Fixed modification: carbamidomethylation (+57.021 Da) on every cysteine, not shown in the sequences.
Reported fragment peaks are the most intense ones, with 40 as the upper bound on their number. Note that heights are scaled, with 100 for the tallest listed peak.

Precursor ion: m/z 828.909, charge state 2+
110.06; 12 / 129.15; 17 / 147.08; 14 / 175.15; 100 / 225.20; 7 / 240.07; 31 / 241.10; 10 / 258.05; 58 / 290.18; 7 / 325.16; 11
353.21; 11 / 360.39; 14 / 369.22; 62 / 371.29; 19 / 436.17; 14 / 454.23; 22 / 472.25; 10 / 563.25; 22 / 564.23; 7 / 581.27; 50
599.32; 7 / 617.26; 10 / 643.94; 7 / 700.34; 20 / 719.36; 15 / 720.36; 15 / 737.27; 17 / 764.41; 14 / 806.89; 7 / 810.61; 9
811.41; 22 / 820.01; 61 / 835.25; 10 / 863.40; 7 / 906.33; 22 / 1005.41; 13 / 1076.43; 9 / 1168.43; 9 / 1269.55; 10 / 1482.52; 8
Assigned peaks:
imm H: 110.06
y1: 175.15
b2-H2O: 240.07
b2: 258.05
y2: 290.18
b3-H2O: 353.21
b3: 371.29
b4-H2O: 454.23
b4: 472.25
y5-H2O: 563.25
y5: 581.27
b5-H2O: 617.26
y11(2+): 643.94
y12(2+): 700.34
y6-H2O: 719.36
y6: 737.27
y13(2+): 764.41
precursor-H2O(2+): 820.01
y7-NH3: 835.25
y8-NH3: 906.33
y9-NH3: 1005.41
b9: 1076.43
y10-NH3: 1168.43
y11-NH3: 1269.55
b13: 1482.52
Candidates, best first:
* EQITYVADRPGHDR | confident
Calculated mass: 1655.8016 Da; Backbone bonds with an ion: 8 of 13; Precursor neutral mass: 1655.803 Da; Residues whose order the peaks leave open: Y5-D8, P10-H12

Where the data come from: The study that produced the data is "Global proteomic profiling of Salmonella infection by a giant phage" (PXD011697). This sample is of Salmonella phage SPN3US origin. Recorded for this sample: material: cells; medium: M9CA medium with glucose. Digestion protease: trypsin. Instrument of acquisition: Orbitrap Fusion Lumos. Low-resolution MS/MS; allow 0.5 m/z on fragment masses.